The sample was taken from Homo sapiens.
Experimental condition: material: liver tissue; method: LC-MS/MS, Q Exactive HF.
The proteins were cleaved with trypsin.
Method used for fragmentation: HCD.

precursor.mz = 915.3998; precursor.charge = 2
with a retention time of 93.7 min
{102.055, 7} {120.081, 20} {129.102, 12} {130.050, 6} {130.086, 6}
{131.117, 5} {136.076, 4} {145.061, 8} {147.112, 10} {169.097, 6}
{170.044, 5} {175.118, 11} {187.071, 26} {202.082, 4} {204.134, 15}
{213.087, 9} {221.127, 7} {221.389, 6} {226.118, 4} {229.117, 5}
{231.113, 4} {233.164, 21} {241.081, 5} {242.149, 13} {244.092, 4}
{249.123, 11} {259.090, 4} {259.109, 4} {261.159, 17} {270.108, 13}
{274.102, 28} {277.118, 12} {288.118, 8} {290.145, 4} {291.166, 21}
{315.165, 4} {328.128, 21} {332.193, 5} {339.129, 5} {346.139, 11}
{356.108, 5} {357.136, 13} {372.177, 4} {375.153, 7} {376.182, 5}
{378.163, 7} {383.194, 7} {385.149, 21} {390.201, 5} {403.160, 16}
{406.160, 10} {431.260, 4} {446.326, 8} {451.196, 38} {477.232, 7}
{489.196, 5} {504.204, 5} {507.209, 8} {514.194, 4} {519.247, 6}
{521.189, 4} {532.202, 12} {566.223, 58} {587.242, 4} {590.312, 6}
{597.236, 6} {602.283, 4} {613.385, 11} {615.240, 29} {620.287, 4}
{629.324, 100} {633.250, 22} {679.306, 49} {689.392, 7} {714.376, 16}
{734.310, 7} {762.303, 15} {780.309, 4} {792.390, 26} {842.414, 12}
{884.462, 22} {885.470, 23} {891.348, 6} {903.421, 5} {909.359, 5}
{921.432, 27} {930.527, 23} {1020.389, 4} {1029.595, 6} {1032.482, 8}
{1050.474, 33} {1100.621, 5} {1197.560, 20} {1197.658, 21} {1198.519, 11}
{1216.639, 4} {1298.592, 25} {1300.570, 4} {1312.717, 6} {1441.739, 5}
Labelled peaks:
ion	m/z
immonium E	102.055
immonium F	120.081
y(1)-18	129.102
y(1)-17	130.086
int SG	145.061
y(1)	147.112
int GE	187.071
y(2)	204.134
int TF-28	221.127
int ID	229.117
a(2)	231.113
int EE-18	241.081
int TF	249.123
int EE	259.090
b(2)	259.109
int GET-18	270.108
int SGE	274.102
int FE	277.118
int GET	288.118
y(3)	291.166
b(3)-18	328.128
b(3)	346.139
int EEI	372.177
int SGET	375.153
int ETF	378.163
b(4)-18	385.149
b(4)	403.160
int FEE	406.160
y(4)	451.196
a(5)	504.204
int ETFE	507.209
b(5)-18	514.194
int FEEI	519.247
b(5)	532.202
y(5)	566.223
b(6)-18	615.240
b(6)	633.250
y(6)	679.306
y(13)-17^2	734.310
b(7)-18	762.303
y(7)	792.390
b(8)-18	891.348
y(8)-18	903.421
b(8)	909.359
y(8)	921.432
b(9)-18	1020.389
y(9)	1050.474
y(11)	1298.592
Plausible peptides:
  (pyro)-QFSGETFEEIIDC(cam)SGK [confident]
Molecular formula: C79H116N18O30S
Error: +1.4 ppm
Matched intensity: 57%
Protein match: Probable imidazolonepropionase (AMDHD1, Q96NU7)
Location: 62-77
Protein's organism: Homo sapiens
Observed mass: 1828.785 Da
Residues whose order the peaks leave open: Q1-F2